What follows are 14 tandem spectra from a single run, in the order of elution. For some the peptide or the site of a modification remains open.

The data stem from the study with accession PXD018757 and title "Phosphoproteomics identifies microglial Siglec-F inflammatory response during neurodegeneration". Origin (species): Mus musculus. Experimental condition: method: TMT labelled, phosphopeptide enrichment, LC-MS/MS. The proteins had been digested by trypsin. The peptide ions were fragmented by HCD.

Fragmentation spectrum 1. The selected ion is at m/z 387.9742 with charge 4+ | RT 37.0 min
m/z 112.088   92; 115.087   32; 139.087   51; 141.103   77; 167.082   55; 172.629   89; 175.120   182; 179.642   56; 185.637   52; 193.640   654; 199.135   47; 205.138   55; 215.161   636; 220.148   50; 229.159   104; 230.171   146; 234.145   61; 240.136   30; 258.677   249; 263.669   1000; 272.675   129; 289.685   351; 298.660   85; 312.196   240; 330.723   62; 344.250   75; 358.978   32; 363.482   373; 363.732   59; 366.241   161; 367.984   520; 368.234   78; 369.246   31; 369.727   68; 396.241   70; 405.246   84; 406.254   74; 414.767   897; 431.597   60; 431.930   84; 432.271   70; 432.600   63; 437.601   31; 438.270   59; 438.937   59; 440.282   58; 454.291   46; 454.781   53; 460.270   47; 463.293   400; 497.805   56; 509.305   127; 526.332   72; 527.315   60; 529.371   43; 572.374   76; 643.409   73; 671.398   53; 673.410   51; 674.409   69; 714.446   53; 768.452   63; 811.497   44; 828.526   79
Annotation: 263.669 = b3-H3PO4++, 414.767 = y6++, 193.640 = b1++, 463.293 = y7++, 363.482 = parent-H3PO4++++, 312.196 = b4-H3PO4++, 175.120 = y1, 366.241 = y5++, 230.171 = intact tag, 229.159 = b2++, 112.088 = Imm-R-NH3, 828.526 = y6, 572.374 = y3-NH3, 406.254 = y6-NH3++, 643.409 = y4-NH3, 526.332 = b3-H3PO4, 396.241 = b6-H3PO4++, 330.723 = y4++, 363.732 = parent-H3PO4++++ 13C, 440.282 = b2-NH3, 497.805 = y8-H3PO4++, 714.446 = y5-NH3, 454.781 = y7-NH3++, 460.270 = b8-H3PO4++, 811.497 = y6-NH3, 240.136 = int. PAA
Top candidate: [+229.1629]-RAS[+79.9663]PPAAGK[+229.1629]R - 0.99

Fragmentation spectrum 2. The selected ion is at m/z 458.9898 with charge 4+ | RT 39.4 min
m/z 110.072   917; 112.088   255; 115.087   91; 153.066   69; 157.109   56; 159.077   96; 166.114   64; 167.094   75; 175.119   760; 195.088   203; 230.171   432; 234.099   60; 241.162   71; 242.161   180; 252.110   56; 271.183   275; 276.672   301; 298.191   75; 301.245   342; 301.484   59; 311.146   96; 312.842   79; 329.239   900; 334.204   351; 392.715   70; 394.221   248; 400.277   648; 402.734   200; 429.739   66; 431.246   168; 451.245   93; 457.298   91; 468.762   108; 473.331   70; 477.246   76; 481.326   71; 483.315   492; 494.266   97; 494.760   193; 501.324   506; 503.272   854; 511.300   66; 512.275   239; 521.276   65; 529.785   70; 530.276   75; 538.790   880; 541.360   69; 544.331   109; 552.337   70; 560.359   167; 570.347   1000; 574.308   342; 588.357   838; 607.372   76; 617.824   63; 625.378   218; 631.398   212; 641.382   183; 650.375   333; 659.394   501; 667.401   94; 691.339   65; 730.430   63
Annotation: 570.347 = b4-H2O, 110.072 = Imm-H, 329.239 = b1, 538.790 = y11-H3PO4++, 503.272 = y10-H3PO4++, 588.357 = b4, 175.119 = y1, 400.277 = b2, 501.324 = b3, 659.394 = b5, 483.315 = b3-H2O, 230.171 = intact tag, 334.204 = y6-H3PO4++, 574.308 = y12-H3PO4++, 301.245 = a1, 271.183 = y4++, 112.088 = Imm-R-NH3, 631.398 = a5, 195.088 = int. GH, 402.734 = y7-H3PO4++, 641.382 = b5-H2O, 431.246 = y8-H3PO4++, 560.359 = a4, 159.077 = int. SA, 667.401 = y6-H3PO4, 167.094 = int. GH-CO, 473.331 = a3, 541.360 = y4, 166.114 = y2++, 617.824 = y13-H3PO4++, 730.430 = b6, 301.484 = y7+++, 252.110 = int. GGH, 157.109 = y1-H2O
Top candidate: [+229.1629]-VATSAASGGHGS[+79.9663]PLRR - 0.99

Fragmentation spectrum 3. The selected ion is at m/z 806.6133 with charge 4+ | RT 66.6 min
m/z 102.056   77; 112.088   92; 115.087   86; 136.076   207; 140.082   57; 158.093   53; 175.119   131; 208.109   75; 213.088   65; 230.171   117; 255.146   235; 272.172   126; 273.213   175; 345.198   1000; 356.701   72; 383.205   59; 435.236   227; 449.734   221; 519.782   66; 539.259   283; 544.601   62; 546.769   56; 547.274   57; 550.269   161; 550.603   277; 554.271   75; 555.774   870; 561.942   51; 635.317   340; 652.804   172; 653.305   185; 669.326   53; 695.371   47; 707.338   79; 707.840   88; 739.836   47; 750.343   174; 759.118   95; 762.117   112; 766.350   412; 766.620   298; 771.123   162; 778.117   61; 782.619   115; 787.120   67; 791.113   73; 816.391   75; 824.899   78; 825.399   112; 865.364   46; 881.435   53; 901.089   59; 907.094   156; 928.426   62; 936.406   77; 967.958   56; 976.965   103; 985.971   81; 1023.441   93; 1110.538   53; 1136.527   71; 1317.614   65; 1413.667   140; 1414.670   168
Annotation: 345.198 = b1, 555.774 = b9++, 635.317 = y5, 255.146 = y2-NH3, 435.236 = y3, 449.734 = b7++, 136.076 = Imm-Y, 750.343 = y6, 1414.670 = y13-CH4SO 13C, 1413.667 = y13-CH4SO, 175.119 = y1, 272.172 = y2, 230.171 = intact tag, 825.399 = b14-H3PO4++ 13C, 1023.441 = y9, 112.088 = Imm-R-NH3, 824.899 = b14-H3PO4++, 936.406 = y8, 102.056 = Imm-E, 554.271 = int. PGGRGE, 356.701 = b5++, 1136.527 = y10, 213.088 = int. PD, 383.205 = int. PER, 547.274 = b9-H2O++ 13C, 546.769 = b9-H2O++, 1110.538 = b9, 881.435 = b7-NH3, 158.093 = y1-NH3, 695.371 = b5-NH3, 865.364 = y7
Top candidate: [+229.1629]-DPGGRGEPDPERSS[+79.9663]PPM[+15.9949]LSADDAEYPR - 0.80; or [+229.1629]-DPGGRGEPDPERS[+79.9663]SPPM[+15.9949]LSADDAEYPR - 0.20
Same sequence; the site is what is uncertain.

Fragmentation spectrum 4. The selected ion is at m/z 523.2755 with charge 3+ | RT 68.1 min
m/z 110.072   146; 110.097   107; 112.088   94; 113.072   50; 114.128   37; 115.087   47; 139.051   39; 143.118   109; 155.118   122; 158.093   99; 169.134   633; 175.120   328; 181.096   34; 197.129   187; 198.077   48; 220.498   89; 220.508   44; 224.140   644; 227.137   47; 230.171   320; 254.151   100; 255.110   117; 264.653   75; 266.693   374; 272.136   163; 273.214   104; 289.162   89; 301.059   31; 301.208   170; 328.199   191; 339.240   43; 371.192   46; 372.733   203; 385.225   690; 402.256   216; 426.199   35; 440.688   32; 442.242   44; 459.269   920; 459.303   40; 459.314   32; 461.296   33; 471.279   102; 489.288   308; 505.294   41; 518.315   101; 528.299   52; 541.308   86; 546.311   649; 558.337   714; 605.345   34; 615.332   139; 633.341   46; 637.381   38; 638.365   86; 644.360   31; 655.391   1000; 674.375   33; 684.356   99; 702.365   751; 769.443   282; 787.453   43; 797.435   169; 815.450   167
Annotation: 655.391 = y6, 459.269 = y4, 702.365 = b6-H3PO4, 558.337 = y5, 385.225 = y3-NH3, 546.311 = b4, 169.134 = int. PV-CO, 175.120 = y1, 230.171 = intact tag, 489.288 = b3, 402.256 = b2, 328.199 = y6++, 197.129 = int. PV, 301.208 = b1, 815.450 = b7-H3PO4, 272.136 = y2-NH3, 615.332 = b5-H2O, 273.214 = a1, 471.279 = b3-H2O, 518.315 = a4, 254.151 = int. PVG, 158.093 = y1-NH3, 112.088 = Imm-R-NH3, 289.162 = y2, 541.308 = y5-NH3, 638.365 = y6-NH3, 528.299 = b4-H2O, 633.341 = b5, 442.242 = y4-NH3, 605.345 = a5, 461.296 = a3
Top candidate: [+229.1629]-ATSGSS[+79.9663]LPVGINR - 0.95; or [+229.1629]-ATSGS[+79.9663]SLPVGINR - 0.05
Same sequence; the site is what is uncertain.

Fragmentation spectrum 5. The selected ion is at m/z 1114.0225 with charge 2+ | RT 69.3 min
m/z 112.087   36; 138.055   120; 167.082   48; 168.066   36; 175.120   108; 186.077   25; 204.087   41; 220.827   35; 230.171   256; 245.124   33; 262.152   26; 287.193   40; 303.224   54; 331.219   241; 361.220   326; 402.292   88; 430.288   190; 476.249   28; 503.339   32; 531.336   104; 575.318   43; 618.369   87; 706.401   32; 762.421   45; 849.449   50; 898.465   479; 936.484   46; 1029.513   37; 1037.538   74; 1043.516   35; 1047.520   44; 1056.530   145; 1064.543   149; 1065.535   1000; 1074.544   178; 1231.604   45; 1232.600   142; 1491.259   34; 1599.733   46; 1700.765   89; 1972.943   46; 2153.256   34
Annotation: 1065.535 = b9, 898.465 = y8, 361.220 = y3, 230.171 = intact tag, 331.219 = b1, 430.288 = b2, 1064.543 = y10-H3PO4, 175.120 = y1, 531.336 = b3, 402.292 = a2, 618.369 = b4, 1037.538 = a9, 303.224 = a1, 849.449 = b7, 936.484 = b8, 1231.604 = b11-H3PO4, 762.421 = b6, 1047.520 = b9-H2O, 575.318 = y5, 112.087 = Imm-R-NH3, 245.124 = y2-NH3, 503.339 = a3, 476.249 = y4, 262.152 = y2
Top candidate: [+229.1629]-TVTSSGSSEPS[+79.9663]PPEVDVSR - 0.99

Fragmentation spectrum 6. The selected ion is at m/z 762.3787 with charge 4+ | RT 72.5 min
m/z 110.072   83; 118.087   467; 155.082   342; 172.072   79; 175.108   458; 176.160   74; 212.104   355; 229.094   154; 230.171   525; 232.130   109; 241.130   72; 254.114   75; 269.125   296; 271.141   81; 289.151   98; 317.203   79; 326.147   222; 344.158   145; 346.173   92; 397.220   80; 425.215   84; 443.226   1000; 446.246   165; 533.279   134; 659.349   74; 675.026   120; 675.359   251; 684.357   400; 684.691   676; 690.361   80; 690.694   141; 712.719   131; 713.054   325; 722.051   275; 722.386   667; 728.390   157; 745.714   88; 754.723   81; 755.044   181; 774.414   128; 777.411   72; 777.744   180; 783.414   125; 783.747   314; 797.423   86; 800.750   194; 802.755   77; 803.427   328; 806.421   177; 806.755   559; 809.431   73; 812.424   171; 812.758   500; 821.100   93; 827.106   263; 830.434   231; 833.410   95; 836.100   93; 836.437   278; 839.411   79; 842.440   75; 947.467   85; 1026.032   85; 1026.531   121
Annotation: 443.226 = y6, 230.171 = intact tag, 118.087 = y1, 175.108 = y2, 212.104 = int. PGG, 269.125 = int. PGGG, 326.147 = int. PGGGG, 446.246 = b2, 229.094 = int. GGGG, 533.279 = b3, 1026.531 = b12-H3PO4++ 13C, 232.130 = y3, 289.151 = y4, 346.173 = y5, 1026.032 = b12-H3PO4++, 271.141 = y4-H2O, 172.072 = int. GGG, 317.203 = b1, 659.349 = b8-H3PO4++
Top candidate: [+229.1629]-SESPT[+79.9663]C[+57.0215]K[+229.1629]SC[+57.0215]K[+229.1629]SELPSSAPGGGGV - 0.55; or [+229.1629]-SESPTC[+57.0215]K[+229.1629]S[+79.9663]C[+57.0215]K[+229.1629]SELPSSAPGGGGV - 0.20; or [+229.1629]-SES[+79.9663]PTC[+57.0215]K[+229.1629]SC[+57.0215]K[+229.1629]SELPSSAPGGGGV - 0.10; or [+229.1629]-SESPTC[+57.0215]K[+229.1629]SC[+57.0215]K[+229.1629]S[+79.9663]ELPSSAPGGGGV - 0.05
Same sequence; the site is what is uncertain.

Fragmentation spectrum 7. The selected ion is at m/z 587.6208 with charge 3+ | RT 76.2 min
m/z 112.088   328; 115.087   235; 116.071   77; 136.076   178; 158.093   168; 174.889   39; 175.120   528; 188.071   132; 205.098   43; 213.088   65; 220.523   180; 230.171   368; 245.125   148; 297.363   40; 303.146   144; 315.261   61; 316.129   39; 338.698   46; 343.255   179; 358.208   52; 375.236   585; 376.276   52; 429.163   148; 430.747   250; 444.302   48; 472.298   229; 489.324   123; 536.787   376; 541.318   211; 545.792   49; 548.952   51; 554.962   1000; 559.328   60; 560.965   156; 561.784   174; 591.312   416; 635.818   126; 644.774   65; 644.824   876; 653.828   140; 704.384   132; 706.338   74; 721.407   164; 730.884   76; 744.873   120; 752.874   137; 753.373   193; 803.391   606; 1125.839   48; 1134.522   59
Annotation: 554.962 = parent-H3PO4+++, 644.824 = b9-H3PO4++, 803.391 = y7, 375.236 = y3, 175.120 = y1, 591.312 = y5, 536.787 = b7-H3PO4++, 230.171 = intact tag, 112.088 = Imm-R-NH3, 430.747 = b5-H3PO4++, 472.298 = b2, 541.318 = b3-H3PO4, 343.255 = b1, 136.076 = Imm-Y, 561.784 = y9++, 158.093 = y1-NH3, 245.125 = y2-NH3, 429.163 = int. PDTD, 704.384 = b4-H3PO4, 706.338 = y6, 213.088 = int. PD, 315.261 = a1, 358.208 = y3-NH3, 444.302 = a2
Top candidate: [+229.1629]-LES[+79.9663]YRPDTDLSR - 0.99

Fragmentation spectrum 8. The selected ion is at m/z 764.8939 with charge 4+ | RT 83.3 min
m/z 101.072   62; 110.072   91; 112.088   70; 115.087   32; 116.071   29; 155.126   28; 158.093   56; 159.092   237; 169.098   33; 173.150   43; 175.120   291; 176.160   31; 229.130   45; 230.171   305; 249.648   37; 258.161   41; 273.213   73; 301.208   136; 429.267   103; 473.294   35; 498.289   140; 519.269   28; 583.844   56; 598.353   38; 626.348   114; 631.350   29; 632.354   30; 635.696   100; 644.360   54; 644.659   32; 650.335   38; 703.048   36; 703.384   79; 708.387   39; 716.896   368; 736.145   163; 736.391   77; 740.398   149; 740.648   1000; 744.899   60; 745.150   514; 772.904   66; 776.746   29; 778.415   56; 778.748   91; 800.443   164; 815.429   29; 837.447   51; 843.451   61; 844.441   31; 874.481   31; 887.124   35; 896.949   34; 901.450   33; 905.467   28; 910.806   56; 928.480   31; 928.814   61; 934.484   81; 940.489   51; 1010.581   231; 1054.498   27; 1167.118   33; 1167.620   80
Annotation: 716.896 = y12++, 230.171 = intact tag, 175.120 = y1, 159.092 = Imm-W, 1010.581 = y9, 800.443 = y7, 740.398 = parent-H3PO4++++, 498.289 = b3-H3PO4, 301.208 = b1, 626.348 = b4-H3PO4, 429.267 = b2, 635.696 = y14+++, 110.072 = Imm-H, 778.748 = y18+++ 13C, 1167.620 = y18++ 13C, 703.384 = y6, 273.213 = a1, 112.088 = Imm-R-NH3, 101.072 = Imm-Q, 158.093 = y1-NH3, 583.844 = y10++, 778.415 = y18+++, 229.130 = y2-NH3, 708.387 = y12-NH3++, 703.048 = y16+++, 473.294 = int. DK[+229.1629], 896.949 = b12-H3PO4++, 169.098 = int. PA, 1167.118 = y18++, 901.450 = int. PESDK[+229.1629]D, 632.354 = y5, 519.269 = y4, 1054.498 = b8-H3PO4
Top candidate: [+229.1629]-AQS[+79.9663]QPESDK[+229.1629]DHERPLPALSWAR - 0.80; or [+229.1629]-AQSQPES[+79.9663]DK[+229.1629]DHERPLPALSWAR - 0.20
Same sequence; the site is what is uncertain.

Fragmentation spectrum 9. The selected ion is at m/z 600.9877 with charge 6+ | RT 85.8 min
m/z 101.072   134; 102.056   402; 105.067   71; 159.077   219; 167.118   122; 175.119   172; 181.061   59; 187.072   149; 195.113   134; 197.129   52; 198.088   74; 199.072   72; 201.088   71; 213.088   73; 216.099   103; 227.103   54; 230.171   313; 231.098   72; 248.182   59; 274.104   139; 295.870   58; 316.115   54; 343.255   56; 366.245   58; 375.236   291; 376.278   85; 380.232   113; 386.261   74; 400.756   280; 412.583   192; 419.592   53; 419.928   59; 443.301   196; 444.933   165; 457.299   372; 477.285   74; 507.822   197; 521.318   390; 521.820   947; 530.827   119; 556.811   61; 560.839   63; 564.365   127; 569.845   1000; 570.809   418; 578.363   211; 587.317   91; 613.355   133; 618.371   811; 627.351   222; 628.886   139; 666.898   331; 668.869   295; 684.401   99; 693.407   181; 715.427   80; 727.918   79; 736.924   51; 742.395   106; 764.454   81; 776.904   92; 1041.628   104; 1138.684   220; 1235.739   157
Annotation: 569.845 = y8++, 521.820 = b6-H3PO4++, 618.371 = y9++, 570.809 = b6++, 102.056 = Imm-E, 521.318 = y7++, 457.299 = b5-H3PO4++, 666.898 = y10++, 230.171 = intact tag, 668.869 = b8-H2O++, 375.236 = y3, 400.756 = b4-H3PO4++, 627.351 = b7++, 1138.684 = y8, 159.077 = int. SA, 578.363 = b7-H3PO4++, 412.583 = y9+++, 693.407 = b9-H3PO4++, 175.119 = y1, 444.933 = y10+++, 1235.739 = y9, 187.072 = int. AD, 274.104 = int. SAD, 628.886 = b8-H3PO4++, 101.072 = Imm-Q, 195.113 = int. PP, 167.118 = int. PP-CO, 380.232 = y8+++, 742.395 = b9++, 1041.628 = y7, 216.099 = int. SQ, 776.904 = b10-H2O++, 587.317 = y5, 764.454 = int. PPK[+229.1629]PD, 715.427 = y11++, 477.285 = y11+++, 198.088 = int. SQ-H2O, 213.088 = int. PD, 231.098 = int. TE, 201.088 = int. AE, 560.839 = y8-H2O++, 366.245 = b3++, 316.115 = int. DAE, 227.103 = int. EP, 736.924 = b10-H3PO4++
Top candidate: [+229.1629]-SK[+229.1629]GS[+79.9663]LEITESQSADAEPPPPPK[+229.1629]PDLSR - 0.85; or [+229.1629]-S[+79.9663]K[+229.1629]GSLEITESQSADAEPPPPPK[+229.1629]PDLSR - 0.15
Same sequence; the site is what is uncertain.

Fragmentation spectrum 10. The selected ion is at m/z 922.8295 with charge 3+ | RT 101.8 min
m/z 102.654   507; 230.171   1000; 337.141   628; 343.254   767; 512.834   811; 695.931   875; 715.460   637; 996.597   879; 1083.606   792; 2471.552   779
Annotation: 230.171 = intact tag, 996.597 = y7, 512.834 = b6-H3PO4++, 343.254 = b1, 715.460 = y4
Top candidate: [+229.1629]-LSPAK[+229.1629]S[+79.9663]PSLSPS[+79.9663]PPSPIEK[+229.1629] - 0.25; or [+229.1629]-LSPAK[+229.1629]S[+79.9663]PSLS[+79.9663]PSPPSPIEK[+229.1629] - 0.20; or something else - 0.55
Same sequence; the site is what is uncertain.

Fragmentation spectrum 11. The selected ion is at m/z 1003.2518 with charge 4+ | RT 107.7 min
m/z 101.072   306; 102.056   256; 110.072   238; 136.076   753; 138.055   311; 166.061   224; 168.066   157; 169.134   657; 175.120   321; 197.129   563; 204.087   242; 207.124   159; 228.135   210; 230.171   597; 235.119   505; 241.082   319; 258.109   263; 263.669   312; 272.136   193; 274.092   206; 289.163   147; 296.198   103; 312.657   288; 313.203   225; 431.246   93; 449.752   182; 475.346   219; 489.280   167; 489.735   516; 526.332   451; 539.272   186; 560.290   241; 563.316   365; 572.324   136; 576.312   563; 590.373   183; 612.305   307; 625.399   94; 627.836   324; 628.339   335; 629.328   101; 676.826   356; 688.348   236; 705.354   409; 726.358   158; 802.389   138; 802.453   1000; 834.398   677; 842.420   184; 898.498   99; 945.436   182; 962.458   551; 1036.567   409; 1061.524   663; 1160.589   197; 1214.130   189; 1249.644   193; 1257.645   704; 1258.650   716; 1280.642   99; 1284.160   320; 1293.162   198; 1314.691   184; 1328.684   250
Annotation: 1258.650 = y11 13C, 1257.645 = y11, 834.398 = y7, 1061.524 = y9, 169.134 = int. PV-CO, 230.171 = intact tag, 197.129 = int. PV, 576.312 = y5, 962.458 = y8, 489.735 = b7-H2O++, 526.332 = b3-H3PO4, 705.354 = y6, 563.316 = b9-H3PO4++, 676.826 = b10++, 628.339 = b10-H3PO4++ 13C, 627.836 = b10-H3PO4++, 175.120 = y1, 263.669 = b3-H3PO4++, 612.305 = b9++, 101.072 = Imm-Q, 312.657 = b3++, 258.109 = int. QE, 102.056 = Imm-E, 1328.684 = y12, 313.203 = b4-H3PO4++, 228.135 = int. VQ, 1160.589 = y10, 272.136 = y2-NH3, 539.272 = b8-H2O++, 449.752 = b7-H3PO4++, 945.436 = y8-NH3, 489.280 = y4, 726.358 = b11++, 289.163 = y2, 296.198 = int. PVV, 629.328 = y11++, 898.498 = b7-H3PO4, 625.399 = b4-H3PO4
Top candidate: [+229.1629]-RGT[+79.9663]VEGSVQEVQEEK[+229.1629]EAEASAPVVQEESSINR - 0.98

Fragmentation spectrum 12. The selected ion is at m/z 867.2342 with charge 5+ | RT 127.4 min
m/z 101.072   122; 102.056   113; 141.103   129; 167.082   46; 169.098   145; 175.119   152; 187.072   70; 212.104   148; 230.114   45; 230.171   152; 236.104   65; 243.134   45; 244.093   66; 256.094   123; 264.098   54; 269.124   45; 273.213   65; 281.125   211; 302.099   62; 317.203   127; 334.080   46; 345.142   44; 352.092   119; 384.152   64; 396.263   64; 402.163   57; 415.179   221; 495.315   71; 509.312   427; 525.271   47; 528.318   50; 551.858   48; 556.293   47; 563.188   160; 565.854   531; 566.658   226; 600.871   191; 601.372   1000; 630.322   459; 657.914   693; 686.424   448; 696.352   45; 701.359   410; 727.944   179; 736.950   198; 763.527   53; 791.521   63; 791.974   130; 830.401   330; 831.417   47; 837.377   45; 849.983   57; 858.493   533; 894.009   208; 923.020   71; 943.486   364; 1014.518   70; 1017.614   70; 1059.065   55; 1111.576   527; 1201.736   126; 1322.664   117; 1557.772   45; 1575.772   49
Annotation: 601.372 = b7++, 657.914 = b8++, 858.493 = b12++, 565.854 = b6++, 1111.576 = y10, 630.322 = y5, 686.424 = b9++, 509.312 = b5++, 701.359 = y6, 943.486 = y8, 830.401 = y7, 894.009 = b13++, 736.950 = b10++, 727.944 = b10-H2O++, 563.188 = int. PSS[+79.9663]PN, 230.171 = intact tag, 175.119 = y1, 212.104 = int. PN, 169.098 = int. AP, 791.974 = b11-H2O++, 141.103 = int. AP-CO, 1201.736 = b7, 101.072 = Imm-Q, 352.092 = int. PSS[+79.9663], 1322.664 = y12, 102.056 = Imm-E, 1014.518 = y9, 187.072 = int. DA, 1017.614 = b5, 244.093 = int. QD, 396.263 = b3++, 791.521 = b3, 302.099 = int. ADD, 849.983 = b12-NH3++, 402.163 = int. GTQD, 1059.065 = b17++, 763.527 = a3, 1575.772 = y15-H3PO4, 556.293 = y10++, 334.080 = int. PSS[+79.9663]-H2O, 243.134 = int. EL, 230.114 = int. TQ, 837.377 = y15++, 696.352 = y13-H3PO4++, 345.142 = int. TQD
Top candidate: [+229.1629]-K[+229.1629]GFPELALGTQDAGSEGAADDVAPSS[+79.9663]PNPALEAPTQER - 0.90; or [+229.1629]-K[+229.1629]GFPELALGTQDAGSEGAADDVAPS[+79.9663]SPNPALEAPTQER - 0.10
Same sequence; the site is what is uncertain.

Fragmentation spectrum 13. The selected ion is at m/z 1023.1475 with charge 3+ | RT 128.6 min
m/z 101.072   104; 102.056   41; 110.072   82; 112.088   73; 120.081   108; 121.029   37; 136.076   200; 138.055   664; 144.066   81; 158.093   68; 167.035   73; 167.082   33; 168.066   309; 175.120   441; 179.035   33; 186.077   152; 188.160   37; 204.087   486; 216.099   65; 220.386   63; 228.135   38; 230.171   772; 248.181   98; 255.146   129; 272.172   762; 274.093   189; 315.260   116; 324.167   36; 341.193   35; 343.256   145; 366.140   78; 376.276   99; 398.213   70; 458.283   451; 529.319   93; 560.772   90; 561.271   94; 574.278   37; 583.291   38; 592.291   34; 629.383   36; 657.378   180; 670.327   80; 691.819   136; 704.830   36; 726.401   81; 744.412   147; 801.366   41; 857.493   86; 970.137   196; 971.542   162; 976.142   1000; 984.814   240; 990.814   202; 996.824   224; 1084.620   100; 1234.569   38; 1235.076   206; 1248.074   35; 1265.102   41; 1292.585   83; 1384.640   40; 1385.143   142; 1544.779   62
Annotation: 230.171 = intact tag, 272.172 = y2, 458.283 = b2, 175.120 = y1, 136.076 = Imm-Y, 657.378 = b4, 971.542 = b7, 744.412 = b5, 343.256 = b1, 255.146 = y2-NH3, 315.260 = a1, 120.081 = Imm-F, 101.072 = Imm-Q, 1084.620 = b8, 529.319 = b3, 857.493 = b6, 726.401 = b5-H2O, 112.088 = Imm-R-NH3, 158.093 = y1-NH3, 102.056 = Imm-E, 629.383 = a4, 341.193 = y3-H3PO4
Top candidate: [+229.1629]-LDAQSLNLSQEDFDRYMSGQTS[+79.9663]PR - 0.75; or [+229.1629]-LDAQSLNLSQEDFDRYMS[+79.9663]GQTSPR - 0.10; or something else - 0.15
Same sequence; the site is what is uncertain.

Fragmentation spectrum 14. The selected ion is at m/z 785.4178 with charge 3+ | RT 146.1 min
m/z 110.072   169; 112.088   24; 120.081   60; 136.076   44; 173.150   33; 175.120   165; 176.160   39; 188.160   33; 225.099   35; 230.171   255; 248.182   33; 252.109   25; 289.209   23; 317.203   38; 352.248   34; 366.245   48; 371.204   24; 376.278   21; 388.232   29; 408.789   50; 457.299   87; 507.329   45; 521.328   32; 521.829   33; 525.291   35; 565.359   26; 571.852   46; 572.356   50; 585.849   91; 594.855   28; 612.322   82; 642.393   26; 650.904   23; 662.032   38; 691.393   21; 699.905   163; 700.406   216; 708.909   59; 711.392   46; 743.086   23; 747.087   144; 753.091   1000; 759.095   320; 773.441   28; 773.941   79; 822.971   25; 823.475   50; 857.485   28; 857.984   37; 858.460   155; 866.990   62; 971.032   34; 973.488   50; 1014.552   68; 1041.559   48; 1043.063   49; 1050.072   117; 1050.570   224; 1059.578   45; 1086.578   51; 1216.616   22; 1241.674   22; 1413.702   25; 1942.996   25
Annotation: 230.171 = intact tag, 700.406 = b9-H3PO4++ 13C, 110.072 = Imm-H, 175.120 = y1, 699.905 = b9-H3PO4++, 858.460 = y7, 585.849 = b7-H3PO4++, 457.299 = b5-H3PO4++, 612.322 = y5, 120.081 = Imm-F, 1086.578 = y9, 973.488 = y8, 366.245 = b3++, 711.392 = y6, 317.203 = b1, 525.291 = y4, 521.829 = b6-H3PO4++ 13C, 521.328 = b6-H3PO4++, 388.232 = y3, 773.441 = b10-H3PO4++, 642.393 = b8-H3PO4++, 822.971 = b11-H3PO4++, 371.204 = y3-NH3, 112.088 = Imm-R-NH3, 289.209 = a1
Top candidate: [+229.1629]-SGK[+229.1629]LS[+79.9663]QELDFVSHNVR - 0.98